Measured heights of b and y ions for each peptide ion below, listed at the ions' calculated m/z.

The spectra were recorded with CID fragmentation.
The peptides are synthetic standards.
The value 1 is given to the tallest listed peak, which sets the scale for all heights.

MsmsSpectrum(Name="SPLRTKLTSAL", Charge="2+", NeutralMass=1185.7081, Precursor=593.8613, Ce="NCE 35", peakList={528.3140: (1.00, "b10++"), 796.5040: (0.26, "b7"), 683.4199: (0.22, "b6"), 449.2794: (0.17, "b8++"), 454.2773: (0.16, "b4"), 492.7955: (0.12, "b9++"), 555.3250: (0.12, "b5"), 897.5516: (0.11, "b8"), 733.4454: (0.07, "y7"), 391.2187: (0.06, "y4"), 398.7556: (0.06, "b7++"), 550.3453: (0.05, "y10++"), 504.3028: (0.04, "y5"), 185.0921: (0.04, "b2"), 203.1390: (0.03, "y2"), 889.5466: (0.03, "y8"), 445.2769: (0.03, "y8++"), 342.2136: (0.03, "b6++"), 984.5837: (0.03, "b9"), 290.1711: (0.02, "y3"), 1002.6306: (0.02, "y9"), 632.3978: (0.02, "y6"), 298.1761: (0.02, "b3"), 367.2263: (0.02, "y7++"), 1055.6207: (0.02, "b10"), 278.1661: (0.01, "b5++"), 1099.6833: (0.01, "y10")})

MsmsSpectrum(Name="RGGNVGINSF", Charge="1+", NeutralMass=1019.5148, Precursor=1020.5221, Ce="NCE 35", peakList={855.4431: (1.00, "b9"), 768.4111: (0.59, "b8"), 654.3682: (0.42, "b7"), 385.1942: (0.24, "b4"), 484.2627: (0.15, "b5"), 636.3351: (0.15, "y6"), 541.2841: (0.14, "b6"), 480.2453: (0.10, "y4"), 807.3995: (0.08, "y8"), 750.3781: (0.07, "y7"), 864.4210: (0.06, "y9"), 367.1612: (0.05, "y3"), 537.2667: (0.05, "y5")})

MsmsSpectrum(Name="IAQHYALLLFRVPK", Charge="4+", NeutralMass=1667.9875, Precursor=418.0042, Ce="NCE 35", peakList={519.3084: (1.00, "y13+++"), 495.6294: (0.10, "y12+++"), 678.9112: (0.07, "y11++"), 528.8500: (0.06, "y9++"), 493.3315: (0.05, "y8++"), 185.1284: (0.03, "b2"), 452.9432: (0.03, "y11+++"), 407.2569: (0.03, "y10+++"), 610.3817: (0.02, "y10++"), 380.2474: (0.02, "y6++"), 436.7895: (0.02, "y7++"), 399.2189: (0.01, "b7++"), 797.4304: (0.01, "b7"), 450.2459: (0.01, "b4"), 342.6768: (0.01, "b6++"), 442.9276: (0.01, "b11+++"), 455.7609: (0.01, "b8++"), 646.4035: (0.01, "y5"), 684.3464: (0.01, "b6"), 713.4219: (0.01, "b12++"), 225.6266: (0.01, "b4++"), 499.3351: (0.01, "y4"), 323.7054: (0.01, "y5++"), 759.4875: (0.01, "y6"), 307.1583: (0.01, "b5++"), 613.3093: (0.01, "b5"), 244.1656: (0.01, "y2"), 147.1128: (0.01, "y1"), 475.9503: (0.01, "b12+++"), 313.1870: (0.01, "b3"), 910.5145: (0.01, "b8"), 512.3029: (0.01, "b9++"), 250.1712: (0.01, "y4++"), 352.9025: (0.01, "y9+++"), 167.1165: (0.01, "y4+++"), 172.1206: (0.01, "y3++"), 216.1394: (0.01, "y5+++"), 585.8372: (0.01, "b10++"), 253.8340: (0.01, "y6+++")})

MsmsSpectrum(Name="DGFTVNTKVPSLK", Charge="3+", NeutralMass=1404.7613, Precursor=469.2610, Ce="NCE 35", peakList={543.8295: (1.00, "y10++"), 617.3637: (0.35, "y11++"), 493.3057: (0.22, "y9++"), 444.2816: (0.16, "y4"), 320.1241: (0.11, "b3"), 443.7715: (0.08, "y8++"), 173.0557: (0.05, "b2"), 421.1718: (0.04, "b4"), 645.8745: (0.04, "y12++"), 386.7500: (0.02, "y7++"), 432.2165: (0.01, "b8++"), 222.6445: (0.01, "y4++"), 530.2771: (0.01, "b10++"), 863.4258: (0.01, "b8"), 630.3351: (0.01, "b12++"), 260.1969: (0.01, "y2"), 347.2289: (0.01, "y3"), 147.1128: (0.01, "y1"), 336.2262: (0.01, "y6++"), 481.7507: (0.01, "b9++"), 735.3308: (0.01, "b7"), 174.1181: (0.01, "y3++"), 772.4927: (0.01, "y7"), 634.2831: (0.01, "b6"), 272.1787: (0.01, "y5++"), 886.5356: (0.01, "y8"), 671.4450: (0.01, "y6"), 962.4942: (0.01, "b9"), 1146.5790: (0.01, "b11"), 1059.5470: (0.01, "b10")})

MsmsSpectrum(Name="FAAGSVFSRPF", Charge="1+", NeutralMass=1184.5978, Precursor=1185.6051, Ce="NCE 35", peakList={923.4734: (1.00, "b9"), 1038.5367: (0.81, "y10"), 1020.5261: (0.13, "b10"), 896.4625: (0.09, "y8"), 967.4996: (0.06, "y9"), 752.4090: (0.05, "y6"), 653.3406: (0.05, "y5"), 839.4410: (0.04, "y7"), 506.2722: (0.03, "y4"), 680.3402: (0.03, "b7"), 533.2719: (0.03, "b6"), 767.3723: (0.02, "b8"), 434.2034: (0.02, "b5"), 419.2401: (0.01, "y3"), 347.1714: (0.01, "b4")})

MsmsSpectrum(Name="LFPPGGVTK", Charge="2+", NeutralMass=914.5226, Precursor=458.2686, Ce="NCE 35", peakList={328.1923: (1.00, "y7++"), 655.3774: (0.58, "y7"), 261.1598: (0.25, "b2"), 401.7265: (0.04, "y8++"), 558.3246: (0.03, "y6"), 147.1128: (0.03, "y1"), 769.4243: (0.02, "b8"), 358.2125: (0.01, "b3"), 802.4457: (0.01, "y8"), 404.2504: (0.01, "y4"), 347.2289: (0.01, "y3"), 569.3082: (0.01, "b6"), 512.2867: (0.01, "b5"), 231.1396: (0.01, "y5++"), 248.1605: (0.01, "y2"), 668.3766: (0.01, "b7"), 461.2718: (0.01, "y5")})

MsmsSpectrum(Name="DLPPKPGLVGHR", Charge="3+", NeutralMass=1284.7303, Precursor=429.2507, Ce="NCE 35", peakList={353.2001: (1.00, "b7++"), 529.3169: (0.96, "y10++"), 480.7905: (0.10, "y9++"), 229.1183: (0.08, "b2"), 423.2238: (0.02, "b4"), 369.1993: (0.02, "y3"), 326.1711: (0.01, "b3"), 459.2764: (0.01, "b9++"), 468.2677: (0.01, "y4"), 234.6375: (0.01, "y4++"), 585.8589: (0.01, "y11++"), 312.1779: (0.01, "y2"), 368.2166: (0.01, "y7++"), 818.4771: (0.01, "b8"), 487.7871: (0.01, "b10++"), 735.4260: (0.01, "y7"), 185.1033: (0.01, "y3++"), 175.1190: (0.01, "y1"), 556.3166: (0.01, "b11++"), 551.3188: (0.01, "b5"), 917.5455: (0.01, "b9"), 581.3518: (0.01, "y5"), 276.1630: (0.01, "b5++"), 648.3715: (0.01, "b6"), 319.6903: (0.01, "y6++"), 638.3733: (0.01, "y6"), 291.1795: (0.01, "y5++"), 705.3930: (0.01, "b7")})

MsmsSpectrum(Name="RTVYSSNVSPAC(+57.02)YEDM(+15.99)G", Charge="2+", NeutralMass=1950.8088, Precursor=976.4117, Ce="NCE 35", peakList={958.3281: (1.00, "y8"), 994.4952: (0.91, "b9"), 907.4632: (0.88, "b8"), 1045.3601: (0.71, "y9"), 938.8956: (0.20, "b16++"), 1162.5851: (0.18, "b11"), 1322.6157: (0.14, "b12"), 790.2382: (0.14, "y6"), 1485.6791: (0.10, "b13"), 630.2076: (0.09, "y5"), 1614.7217: (0.08, "b14"), 808.3948: (0.08, "b7"), 865.3779: (0.07, "b15++"), 520.2878: (0.07, "b4"), 1144.4286: (0.07, "y10"), 1432.5355: (0.06, "y13"), 694.3519: (0.05, "b6"), 607.3198: (0.05, "b5"), 1595.5989: (0.05, "y14"), 1729.7487: (0.04, "b15"), 1345.5035: (0.03, "y12"), 1258.4714: (0.03, "y11"), 338.1017: (0.03, "y3"), 861.2753: (0.03, "y7"), 467.1442: (0.02, "y4"), 357.2245: (0.02, "b3"), 454.2352: (0.01, "b8++"), 807.8645: (0.01, "b14++"), 743.3432: (0.01, "b13++"), 1091.5480: (0.01, "b10"), 1694.6672: (0.01, "y15"), 661.8115: (0.01, "b12++"), 546.2776: (0.01, "b10++"), 1795.7150: (0.01, "y16")})

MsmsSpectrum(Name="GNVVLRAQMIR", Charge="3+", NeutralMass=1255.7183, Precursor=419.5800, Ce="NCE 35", peakList={493.8000: (1.00, "y8++"), 444.2658: (0.65, "y7++"), 543.3342: (0.41, "y9++"), 172.0717: (0.16, "b2"), 271.1401: (0.15, "b3"), 387.7238: (0.11, "y6++"), 370.2085: (0.06, "b4"), 483.2926: (0.01, "b5"), 175.1190: (0.01, "y1"), 618.3392: (0.01, "y5"), 485.2686: (0.01, "b9++"), 320.2005: (0.01, "b6++"), 288.2030: (0.01, "y2"), 547.3021: (0.01, "y4"), 541.8106: (0.01, "b10++"), 600.3557: (0.01, "y10++"), 274.1547: (0.01, "y4++"), 710.4308: (0.01, "b7"), 210.1254: (0.01, "y3++"), 639.3937: (0.01, "b6"), 419.7483: (0.01, "b8++"), 838.4894: (0.01, "b8")})

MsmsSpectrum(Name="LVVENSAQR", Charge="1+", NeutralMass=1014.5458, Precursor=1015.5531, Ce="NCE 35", peakList={575.2896: (1.00, "y5"), 461.2467: (0.11, "y4"), 803.4006: (0.06, "y7"), 841.4414: (0.05, "b8"), 374.2146: (0.05, "y3"), 704.3322: (0.05, "y6"), 642.3457: (0.04, "b6"), 555.3137: (0.04, "b5"), 902.4690: (0.04, "y8"), 441.2708: (0.03, "b4"), 713.3828: (0.03, "b7"), 312.2282: (0.02, "b3"), 303.1775: (0.02, "y2")})